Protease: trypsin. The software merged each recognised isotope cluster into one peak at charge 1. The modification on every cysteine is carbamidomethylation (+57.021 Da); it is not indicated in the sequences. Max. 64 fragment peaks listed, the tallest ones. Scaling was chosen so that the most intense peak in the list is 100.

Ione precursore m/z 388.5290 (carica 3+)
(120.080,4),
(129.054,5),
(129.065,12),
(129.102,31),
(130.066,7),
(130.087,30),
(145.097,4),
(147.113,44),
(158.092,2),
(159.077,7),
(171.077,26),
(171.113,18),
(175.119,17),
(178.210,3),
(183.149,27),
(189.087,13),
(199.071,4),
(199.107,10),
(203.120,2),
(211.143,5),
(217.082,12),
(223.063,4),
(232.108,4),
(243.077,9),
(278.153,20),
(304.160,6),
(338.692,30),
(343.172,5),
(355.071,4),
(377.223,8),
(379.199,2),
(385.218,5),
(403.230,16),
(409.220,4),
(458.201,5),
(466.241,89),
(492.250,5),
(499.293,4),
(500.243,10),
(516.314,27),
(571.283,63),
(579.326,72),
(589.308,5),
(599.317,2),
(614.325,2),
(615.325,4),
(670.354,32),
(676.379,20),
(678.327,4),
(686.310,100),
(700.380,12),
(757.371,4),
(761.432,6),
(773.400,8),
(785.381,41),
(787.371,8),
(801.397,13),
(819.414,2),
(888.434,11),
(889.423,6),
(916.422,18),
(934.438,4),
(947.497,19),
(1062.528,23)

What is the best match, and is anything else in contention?
TDADRLDVMK
Match confidence: very high

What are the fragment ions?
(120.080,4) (?),
(129.054,5) (?),
(129.065,12) (?),
(129.102,31) (y1-H2O+),
(130.066,7) (?),
(130.087,30) (y1-NH3+),
(145.097,4) (?),
(147.113,44) (y1+),
(158.092,2) (?),
(159.077,7) (?),
(171.077,26) (?),
(171.113,18) (?),
(175.119,17) (?),
(178.210,3) (?),
(183.149,27) (?),
(189.087,13) (a2+),
(199.071,4) (b2-H2O+),
(199.107,10) (?),
(203.120,2) (?),
(211.143,5) (?),
(217.082,12) (b2+),
(223.063,4) (?),
(232.108,4) (?),
(243.077,9) (?),
(278.153,20) (y2+),
(304.160,6) (?),
(338.692,30) (?),
(343.172,5) (?),
(355.071,4) (?),
(377.223,8) (y3+),
(379.199,2) (?),
(385.218,5) (?),
(403.230,16) (?),
(409.220,4) (?),
(458.201,5) (?),
(466.241,89) (?),
(492.250,5) (y4+),
(499.293,4) (?),
(500.243,10) (?),
(516.314,27) (?),
(571.283,63) (?),
(579.326,72) (?),
(589.308,5) (?),
(599.317,2) (?),
(614.325,2) (?),
(615.325,4) (?),
(670.354,32) (?),
(676.379,20) (?),
(678.327,4) (?),
(686.310,100) (?),
(700.380,12) (?),
(757.371,4) (?),
(761.432,6) (y6+),
(773.400,8) (?),
(785.381,41) (?),
(787.371,8) (?),
(801.397,13) (?),
(819.414,2) (?),
(888.434,11) (?),
(889.423,6) (?),
(916.422,18) (?),
(934.438,4) (?),
(947.497,19) (y8+),
(1062.528,23) (y9+)

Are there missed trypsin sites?
Number missed: 1, directly after R5.

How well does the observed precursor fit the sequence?
The deviation from the calculated m/z of 388.5290 is 0.0 ppm.

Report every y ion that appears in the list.
y1, y2, y3, y4, y6, y8 and y9.